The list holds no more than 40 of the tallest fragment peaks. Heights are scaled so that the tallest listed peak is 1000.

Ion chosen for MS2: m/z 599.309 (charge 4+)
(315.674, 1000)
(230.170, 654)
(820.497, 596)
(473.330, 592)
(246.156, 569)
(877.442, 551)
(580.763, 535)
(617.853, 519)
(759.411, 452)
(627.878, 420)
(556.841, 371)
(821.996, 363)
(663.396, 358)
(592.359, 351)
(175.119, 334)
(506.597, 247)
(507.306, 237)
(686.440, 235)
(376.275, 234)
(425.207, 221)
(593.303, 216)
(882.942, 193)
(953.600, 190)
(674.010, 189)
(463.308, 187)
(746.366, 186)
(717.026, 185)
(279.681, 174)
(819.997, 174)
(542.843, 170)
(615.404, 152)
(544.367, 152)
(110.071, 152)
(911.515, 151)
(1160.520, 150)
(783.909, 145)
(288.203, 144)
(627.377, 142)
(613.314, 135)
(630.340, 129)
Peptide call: [TMT6plex]-REDC[Carbamidomethyl]SPADK[TMT6plex]PYIEEAR
Match probability: 99%
Formula: C96[13C]8H166N26[15N]2O34S; Monoisotopic mass: 2393.2051 Da; Explained intensity: 50%; Bond coverage: 8 of 15; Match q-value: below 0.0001; Protein match: Carboxymethylenebutenolidase homolog (Cmbl, Q8R1G2); Protein positions: 219-234; Observed mass: 2393.207 Da; Order taken from the database: R1-D3, C4-S5, P6-D8, P10-Y11, I12-E13
Annotation: y1 at 175.119, tag ion at 230.170, y2 at 246.156, b3(2+) at 315.674, b9(3+) at 506.597, b8(2+) at 580.763, b11(3+) at 593.303, b3-17 at 613.314, y8(2+) at 617.853, b3 at 630.340, b13(3+) at 674.010, b14(3+) at 717.026, y11(2+) at 759.411, y7 at 877.442, y13(2+) at 882.942, b8 at 1160.520
Further peaks fit a co-eluting peptide: [TMT6plex]-EEK[TMT6plex]PAVAAAPK[TMT6plex] (3+, m/z 600.04): y1 at 376.275, y2 at 473.330, y3 at 544.367, y4 at 615.404, y5 at 686.440, y8 at 953.600

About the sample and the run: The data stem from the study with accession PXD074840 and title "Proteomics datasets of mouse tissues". The sample is from Mus musculus. Recorded for this sample: strain: C57BL/6N; sex: male and female mixed in TMT set. The peptides result from digestion with trypsin. Mass spectrometer: Orbitrap Exploris 240. Fragmentation method: HCD.